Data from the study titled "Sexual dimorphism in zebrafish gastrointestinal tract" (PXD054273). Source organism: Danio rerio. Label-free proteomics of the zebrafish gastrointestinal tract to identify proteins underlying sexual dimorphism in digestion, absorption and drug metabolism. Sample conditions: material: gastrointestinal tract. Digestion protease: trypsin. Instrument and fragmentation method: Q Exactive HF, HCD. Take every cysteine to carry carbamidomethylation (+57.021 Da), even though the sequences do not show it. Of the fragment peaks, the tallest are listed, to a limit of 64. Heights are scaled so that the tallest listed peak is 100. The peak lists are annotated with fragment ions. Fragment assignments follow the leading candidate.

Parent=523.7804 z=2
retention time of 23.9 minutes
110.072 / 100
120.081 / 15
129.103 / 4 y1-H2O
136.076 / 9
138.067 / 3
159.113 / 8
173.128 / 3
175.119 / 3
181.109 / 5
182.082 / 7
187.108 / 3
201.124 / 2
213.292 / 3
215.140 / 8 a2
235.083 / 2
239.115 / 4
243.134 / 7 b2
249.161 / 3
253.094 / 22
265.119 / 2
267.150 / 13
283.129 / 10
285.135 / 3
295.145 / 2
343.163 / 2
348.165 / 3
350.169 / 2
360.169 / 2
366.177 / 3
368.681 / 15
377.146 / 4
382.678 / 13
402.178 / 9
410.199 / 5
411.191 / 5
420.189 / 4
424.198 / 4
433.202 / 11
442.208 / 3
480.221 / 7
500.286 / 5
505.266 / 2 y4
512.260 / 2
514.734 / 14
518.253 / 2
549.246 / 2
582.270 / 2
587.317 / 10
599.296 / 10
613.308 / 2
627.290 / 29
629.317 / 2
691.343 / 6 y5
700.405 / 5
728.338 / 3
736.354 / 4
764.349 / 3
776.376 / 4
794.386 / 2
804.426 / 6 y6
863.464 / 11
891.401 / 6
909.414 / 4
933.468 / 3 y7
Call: LEIWDKDK (90%)
Calculated mass: 1045.5444 Da
Bonds covered: 4 of 7
Organism: Danio rerio
Measured neutral mass: 1045.546 Da
Order not fixed by the main ion series: D5-K8